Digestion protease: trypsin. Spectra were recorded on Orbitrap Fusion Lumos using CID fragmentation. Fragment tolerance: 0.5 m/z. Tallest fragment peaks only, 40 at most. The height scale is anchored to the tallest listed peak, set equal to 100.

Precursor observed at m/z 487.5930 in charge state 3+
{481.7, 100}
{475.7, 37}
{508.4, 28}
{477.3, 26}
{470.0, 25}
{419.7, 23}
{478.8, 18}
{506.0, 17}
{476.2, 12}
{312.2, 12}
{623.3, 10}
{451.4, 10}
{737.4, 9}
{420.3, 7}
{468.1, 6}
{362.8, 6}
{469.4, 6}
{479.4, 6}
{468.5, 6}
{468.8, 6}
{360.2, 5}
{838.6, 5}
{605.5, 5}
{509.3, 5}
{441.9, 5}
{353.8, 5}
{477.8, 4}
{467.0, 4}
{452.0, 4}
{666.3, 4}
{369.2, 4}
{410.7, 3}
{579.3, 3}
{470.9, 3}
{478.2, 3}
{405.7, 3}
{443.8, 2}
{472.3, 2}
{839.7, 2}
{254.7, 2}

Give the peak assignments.
y1+ +K(tmtpro) (451.4), y3+ +DG (623.3), y3++ (312.2), y6++ +SAT (441.9), b5+ (579.3), b6+ +S (666.3), b7+ +A (737.4), b8+ +T (838.6), b8++ (419.7), b10++ +DG (506.0), y3-H2O+ (605.5), b9++ or y7++ (477.3), y2+ or b4+ (508.4), precursor-H2O+++ (481.7), b8+ isotope (839.7)

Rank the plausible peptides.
{"HLQEASATDGK(tmtpro)": 0.99}

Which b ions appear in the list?
b5, b6, b7, b8 and b10.

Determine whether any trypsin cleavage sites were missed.
Missed sites: 0.